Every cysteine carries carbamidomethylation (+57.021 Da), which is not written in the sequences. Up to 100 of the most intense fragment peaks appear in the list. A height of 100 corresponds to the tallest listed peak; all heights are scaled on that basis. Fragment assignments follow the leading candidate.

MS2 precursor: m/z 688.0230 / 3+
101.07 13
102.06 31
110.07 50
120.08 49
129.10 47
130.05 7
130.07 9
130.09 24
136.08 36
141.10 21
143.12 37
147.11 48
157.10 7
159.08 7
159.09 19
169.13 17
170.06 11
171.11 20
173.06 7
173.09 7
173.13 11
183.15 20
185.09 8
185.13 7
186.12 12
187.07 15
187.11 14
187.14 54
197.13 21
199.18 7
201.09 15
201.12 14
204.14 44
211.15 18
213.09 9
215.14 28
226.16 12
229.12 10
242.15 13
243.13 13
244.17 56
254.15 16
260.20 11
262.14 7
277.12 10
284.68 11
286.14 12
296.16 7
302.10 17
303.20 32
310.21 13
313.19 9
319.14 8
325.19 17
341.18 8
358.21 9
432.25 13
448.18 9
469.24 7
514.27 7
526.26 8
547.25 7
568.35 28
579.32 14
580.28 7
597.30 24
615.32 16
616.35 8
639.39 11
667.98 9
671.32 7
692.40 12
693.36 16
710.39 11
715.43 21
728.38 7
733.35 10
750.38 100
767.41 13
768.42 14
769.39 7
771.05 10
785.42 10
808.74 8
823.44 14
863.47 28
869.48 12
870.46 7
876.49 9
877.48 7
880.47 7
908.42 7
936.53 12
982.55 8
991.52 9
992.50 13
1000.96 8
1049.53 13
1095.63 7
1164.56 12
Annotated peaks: y1 +K 147.11, y2 +G 204.14, y3 +V 303.20, y4 +E 432.25, y5 +F 579.32, y6 +N 693.36, y7 +G 750.38, y8 +I 863.47, y9 +E 992.50, y10 +G 1049.53, y11 +D 1164.56, b2 +TL 215.14, b7 615.32, b9 +LG 785.42, y1-H2O 129.10, y1-NH3 130.09, y2-H2O 186.12, y2-NH3 187.11, y7-NH3 733.35, b2-H2O 197.13, b3-H2O 254.15, b6-H2O 526.26, b7-H2O 597.30, b8-H2O 710.39, b9-H2O 767.41, a2 187.14, a3 244.17, internal LG-CO 143.12, internal VG 157.10, internal GE-CO 159.08, internal LG 171.11, internal DG 173.06, internal AL 185.13, internal GE 187.07, internal LD-CO 201.12, internal LD 229.12, internal ALG 242.15, internal EI 243.13, internal FE 277.12, internal GLD 286.14, internal DGE 302.10, internal QAL 313.19, internal GNF 319.14, internal GNFE 448.18, imm Q 101.07, imm E 102.06, imm F 120.08
Candidate: TLGGSQALGLDGEIGNFEVGK (secure)
Molecular formula: C89H144N24O32
Intensity explained: 61%
Bonds covered: 14 of 20
Source protein: Guanine deaminase (GDA, Q9Y2T3)

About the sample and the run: The sample was obtained from Homo sapiens. Recorded for this sample: method: Q Exactive, LC-MS/MS. The method of fragmentation was HCD.